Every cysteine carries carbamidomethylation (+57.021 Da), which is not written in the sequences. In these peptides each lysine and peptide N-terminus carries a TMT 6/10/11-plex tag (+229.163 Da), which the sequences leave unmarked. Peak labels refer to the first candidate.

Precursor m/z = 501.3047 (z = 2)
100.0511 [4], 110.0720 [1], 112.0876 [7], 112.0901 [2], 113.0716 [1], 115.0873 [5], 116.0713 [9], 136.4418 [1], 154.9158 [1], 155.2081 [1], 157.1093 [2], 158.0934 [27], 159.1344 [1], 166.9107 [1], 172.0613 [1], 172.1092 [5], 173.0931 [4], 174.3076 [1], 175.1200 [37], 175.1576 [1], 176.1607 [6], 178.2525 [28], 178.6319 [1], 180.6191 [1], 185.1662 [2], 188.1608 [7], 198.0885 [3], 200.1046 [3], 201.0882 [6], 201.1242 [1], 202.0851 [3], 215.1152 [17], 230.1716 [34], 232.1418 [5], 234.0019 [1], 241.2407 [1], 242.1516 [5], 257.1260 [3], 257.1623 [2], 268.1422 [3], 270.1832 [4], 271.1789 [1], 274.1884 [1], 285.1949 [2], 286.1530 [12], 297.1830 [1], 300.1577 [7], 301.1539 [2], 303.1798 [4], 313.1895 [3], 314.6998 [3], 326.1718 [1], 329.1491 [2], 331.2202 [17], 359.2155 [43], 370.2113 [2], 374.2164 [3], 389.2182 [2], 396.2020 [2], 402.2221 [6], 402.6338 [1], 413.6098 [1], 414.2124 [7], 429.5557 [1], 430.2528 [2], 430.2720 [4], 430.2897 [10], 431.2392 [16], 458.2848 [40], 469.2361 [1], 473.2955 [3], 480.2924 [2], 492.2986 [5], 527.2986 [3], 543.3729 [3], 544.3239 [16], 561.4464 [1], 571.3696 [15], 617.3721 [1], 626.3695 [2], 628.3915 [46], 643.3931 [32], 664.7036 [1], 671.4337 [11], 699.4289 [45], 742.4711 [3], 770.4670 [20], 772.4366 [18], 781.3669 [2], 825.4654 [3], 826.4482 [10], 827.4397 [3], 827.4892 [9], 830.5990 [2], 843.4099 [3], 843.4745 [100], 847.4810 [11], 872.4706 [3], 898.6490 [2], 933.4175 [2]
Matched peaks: y1 +R (175.1200) | y2 +G (232.1418) | y3 +A (303.1798) | y4 +A (374.2164) | y5 +G (431.2392) | y6 +I (544.3239) | y7 +V (643.3931) | b1 +E (359.2155) | b2 +V (458.2848) | b3 +I (571.3696) | b4 +G (628.3915) | b5 +A (699.4289) | b6 +A (770.4670) | b7 +G (827.4892) | y1-H2O (157.1093) | y1-NH3 (158.0934) | y2-NH3 (215.1152) | y3-NH3 (286.1530) | y5-NH3 (414.2124) | y6-NH3 (527.2986) | y7-NH3 (626.3695) | a1 (331.2202) | a2 (430.2897) | a3 (543.3729) | a5 (671.4337) | a6 (742.4711) | precursor-H2O++ (492.2986) | int(GAA) (200.1046) | int(IGA) (242.1516) | int(GAAG) (257.1260) | int(VIG) (270.1832) | int(IGAA) (313.1895) | immonium R-NH3 (112.0876) | whole tag (230.1716)
Proposed peptides: {"EVIGAAGR": "firm, 99%"}
Formula: C40[13C]4H77N12[15N]O13; Theoretical neutral mass: 1000.5868 Da; Mass error: +8.0 ppm; Share of listed intensity explained: 62%; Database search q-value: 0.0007; Source protein: FMN-binding domain protein (Dhaf_0717, B8FVZ5); Protein positions: 374-381; Precursor neutral mass: 1000.595 Da; Order taken from the database: none

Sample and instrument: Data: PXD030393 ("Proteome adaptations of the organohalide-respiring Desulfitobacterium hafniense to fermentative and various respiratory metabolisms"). Sampled organism(s): Desulfitobacterium hafniense DCB-2. Sample details: strain: DCB-2; material: cells; extract: OFF-Gel peptide fraction; fraction: 03. Protease used: trypsin. The spectra come from Orbitrap Fusion Lumos, and fragmentation was by HCD.